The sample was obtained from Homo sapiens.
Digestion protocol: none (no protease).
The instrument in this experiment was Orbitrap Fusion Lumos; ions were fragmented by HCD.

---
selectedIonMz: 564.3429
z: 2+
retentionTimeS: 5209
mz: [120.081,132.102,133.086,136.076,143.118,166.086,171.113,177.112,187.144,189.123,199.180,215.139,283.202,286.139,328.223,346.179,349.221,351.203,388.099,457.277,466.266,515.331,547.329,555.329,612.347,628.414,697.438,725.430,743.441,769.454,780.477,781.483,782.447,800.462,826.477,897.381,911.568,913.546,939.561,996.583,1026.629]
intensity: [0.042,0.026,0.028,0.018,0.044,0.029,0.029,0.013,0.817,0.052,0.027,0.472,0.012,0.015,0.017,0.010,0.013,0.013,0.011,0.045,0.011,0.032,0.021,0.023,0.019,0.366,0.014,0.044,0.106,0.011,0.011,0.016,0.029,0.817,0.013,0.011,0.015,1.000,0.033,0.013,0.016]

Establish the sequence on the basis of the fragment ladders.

For precursor m/z 564.3429 and charge 2+: neutral mass 1126.671 Da.

The y-ion series, read from the C-terminus, with a start of 19.018 (water plus a proton):
y1 132.102: +113.084 = L/I
y2 189.123: +57.021 = G
y? 515.331: +326.208 = a gap, not read here
y? 628.414: +113.083 = L/I
y? 743.441: +115.027 = D
y? 800.462: +57.021 = G
y? 913.546: +113.084 = L/I
y? 1026.629: +113.083 = L/I
Intact peptide (MH+) less the final y ion: 101.05 = T

From the N-terminus, the b series, with one proton (1.007) as its origin:
b2 215.139: +214.132 = perhaps L/I + T (order unknown)
b3 328.223: +113.084 = L/I
b? 769.454: +441.231 = a gap, not read here
b? 826.477: +57.023 = G
b? 939.561: +113.084 = L/I
b? 996.583: +57.022 = G
End of the b ladder to MH+ - H2O: 113.08 = L/I

Joining the ladders at b 769.454 and y 515.331: 156.10 = R

Sequence matched: TLIGDIRGIGL (theoretical mass 1126.671 Da). The ladders do not distinguish L from I.

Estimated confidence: near certain
Fragment annotation:
m/z 913.546: y9
m/z 187.144: a2
m/z 800.462: y8
m/z 215.139: b2
m/z 628.414: y6
m/z 743.441: y7
m/z 189.123: y2
m/z 457.277: y9++
m/z 725.430: y7-H2O
m/z 939.561: b9
m/z 515.331: y5
m/z 782.447: y8-H2O
m/z 171.113: y2-H2O
m/z 132.102: y1
m/z 328.223: b3
m/z 1026.629: y10
m/z 286.139: internal IGD
m/z 911.568: a9
m/z 826.477: b8
m/z 996.583: b10
m/z 769.454: b7